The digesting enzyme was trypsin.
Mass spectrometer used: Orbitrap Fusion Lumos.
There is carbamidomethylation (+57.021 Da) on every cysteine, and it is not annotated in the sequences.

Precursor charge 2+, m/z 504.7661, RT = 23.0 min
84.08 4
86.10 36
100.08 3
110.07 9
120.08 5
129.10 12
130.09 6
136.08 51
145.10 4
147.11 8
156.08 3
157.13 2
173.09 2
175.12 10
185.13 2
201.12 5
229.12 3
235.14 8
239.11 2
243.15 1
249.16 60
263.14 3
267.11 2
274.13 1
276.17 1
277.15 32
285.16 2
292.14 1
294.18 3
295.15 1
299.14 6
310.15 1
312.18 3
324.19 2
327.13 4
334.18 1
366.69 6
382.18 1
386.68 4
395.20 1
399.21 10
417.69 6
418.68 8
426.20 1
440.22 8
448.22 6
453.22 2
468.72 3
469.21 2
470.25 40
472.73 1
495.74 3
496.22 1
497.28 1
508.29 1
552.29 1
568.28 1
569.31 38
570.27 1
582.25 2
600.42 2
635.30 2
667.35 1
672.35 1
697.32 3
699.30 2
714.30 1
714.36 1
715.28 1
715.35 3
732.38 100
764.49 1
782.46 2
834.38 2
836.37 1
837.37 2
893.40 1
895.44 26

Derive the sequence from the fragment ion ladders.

The neutral mass calculated from the precursor m/z 504.7661 and charge 2+ is 1007.518 Da.

y ions read from the C-terminal end; the starting point is water plus a proton (19.018):
y1 175.12: +156.10 = R
y2 312.18: +137.06 = H
y3 399.21: +87.03 = S
y4 470.25: +71.04 = A
y5 569.31: +99.06 = V
y6 732.38: +163.07 = Y
y7 895.44: +163.06 = Y
Subtracting the last y ion from MH+: 113.08 = L/I

Stepping through the b ions from the N-terminus, beginning from a proton (1.007):
b2 277.15: +276.14 = a mass that would fit L/I + Y
b3 440.22: +163.07 = Y

The peptide assignment is IYYVASHR, for which the calculated mass is 1007.519 Da. Note that the steps do not separate L from I.

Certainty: very strong, 99%
Annotation:
- imm. L/I, 86.10
- imm. H, 110.07
- imm. Y, 136.08
- y1, 175.12
- internal YV-CO, 235.14
- a2, 249.16
- internal YV, 263.14
- b2, 277.15
- y5^2+, 285.16
- y2-NH3, 295.15
- internal YY-CO, 299.14
- y2, 312.18
- internal YY, 327.13
- internal YVA, 334.18
- y6^2+, 366.69
- y3-NH3, 382.18
- y3, 399.21
- internal YYV, 426.20
- b3, 440.22
- y7^2+, 448.22
- y4-NH3, 453.22
- y4, 470.25
- y5-NH3, 552.29
- y5, 569.31
- y6-H2O, 714.36
- y6-NH3, 715.35
- y6, 732.38
- y7, 895.44